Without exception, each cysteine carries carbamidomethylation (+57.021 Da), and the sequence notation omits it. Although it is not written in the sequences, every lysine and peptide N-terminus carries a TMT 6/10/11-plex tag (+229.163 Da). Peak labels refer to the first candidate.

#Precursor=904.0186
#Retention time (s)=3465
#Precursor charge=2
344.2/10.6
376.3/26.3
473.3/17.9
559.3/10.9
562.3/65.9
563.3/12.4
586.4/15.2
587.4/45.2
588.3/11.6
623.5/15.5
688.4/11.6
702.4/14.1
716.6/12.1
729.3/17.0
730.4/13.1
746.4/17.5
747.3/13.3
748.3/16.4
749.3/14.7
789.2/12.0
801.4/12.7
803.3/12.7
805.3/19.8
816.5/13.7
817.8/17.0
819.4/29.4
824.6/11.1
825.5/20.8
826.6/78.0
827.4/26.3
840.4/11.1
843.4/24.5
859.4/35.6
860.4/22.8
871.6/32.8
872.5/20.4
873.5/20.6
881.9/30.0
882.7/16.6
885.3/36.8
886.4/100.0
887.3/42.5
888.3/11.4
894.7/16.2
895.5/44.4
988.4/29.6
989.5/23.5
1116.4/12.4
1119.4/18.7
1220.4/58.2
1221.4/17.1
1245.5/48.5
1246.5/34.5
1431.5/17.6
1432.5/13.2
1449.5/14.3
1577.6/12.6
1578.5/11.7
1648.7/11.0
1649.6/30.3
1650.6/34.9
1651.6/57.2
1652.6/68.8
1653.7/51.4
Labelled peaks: 376.3 = y1 +K | 562.3 = y2 +W | 819.4 = y4 +QE | 1119.4 = y7 +GNE | 1220.4 = y8 +T | 587.4 = b1 +K | 688.4 = b2 +T | 859.4 = b4 +GN | 988.4 = b5 +E | 1116.4 = b6 +Q | 1245.5 = b7 +E | 623.5 = b7++ | 1431.5 = b8 +W | 801.4 = y4-H2O | 559.3 = a1 | 563.3 = y2 iso1 | 588.3 = b1 iso1 | 860.4 = b4 iso1 | 989.5 = b5 iso1 | 1221.4 = y8 iso1 | 1246.5 = b7 iso1 | 1432.5 = b8 iso1
Hits:
- KTGNEQEWK: 0.99
PTMs: only the fixed ones
Formula: C72[13C]12H134N17[15N]3O23
Precursor mass error: -1.0 ppm
Matched intensity: 35%
Backbone bonds with an ion: 7 of 8
Organism: Homo sapiens
Measured neutral mass: 1806.023 Da

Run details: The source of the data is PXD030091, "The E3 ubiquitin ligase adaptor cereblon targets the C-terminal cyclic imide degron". Species listed for the study: Homo sapiens and Bos taurus. Sample conditions: strain: MM.1S; material: cells. The digestion used trypsin. MS/MS on Orbitrap Fusion Lumos, fragmentation by CID. The fragment scans are low resolution (about ±0.5 m/z).